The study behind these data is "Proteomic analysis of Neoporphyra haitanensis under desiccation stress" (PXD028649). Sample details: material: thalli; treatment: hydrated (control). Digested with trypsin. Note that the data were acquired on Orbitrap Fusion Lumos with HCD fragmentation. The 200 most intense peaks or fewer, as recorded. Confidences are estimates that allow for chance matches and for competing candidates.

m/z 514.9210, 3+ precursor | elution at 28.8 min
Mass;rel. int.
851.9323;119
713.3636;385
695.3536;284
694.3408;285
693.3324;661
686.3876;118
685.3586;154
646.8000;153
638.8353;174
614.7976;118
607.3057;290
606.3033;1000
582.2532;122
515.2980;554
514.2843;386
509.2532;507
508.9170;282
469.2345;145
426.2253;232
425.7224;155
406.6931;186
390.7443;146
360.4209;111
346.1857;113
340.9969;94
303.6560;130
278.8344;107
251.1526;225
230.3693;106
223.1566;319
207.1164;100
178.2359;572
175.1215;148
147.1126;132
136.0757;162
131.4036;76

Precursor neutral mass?
(m/z − 1.00728) × 3 = 1541.741 Da.

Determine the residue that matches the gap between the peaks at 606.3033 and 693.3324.
Between the peaks lies a gap of 87.0291, matching serine (S), for which the residue mass is 87.0320.

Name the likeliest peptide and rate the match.
HIDFSLHSPYGGGR, 99%

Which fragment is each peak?
imm(Y)	136.08
y1	175.12
a2	223.16
b2	251.15
y6++	303.66
y4	346.19
y8-H2O++	406.69
b7++	425.72
b8++	469.23
p-H2O+++	508.92
y5	509.25
y6	606.30
y6 isotope	607.31
y12++	646.80
y7	693.33
y7 isotope	694.34
b6-H2O	695.35
b6	713.36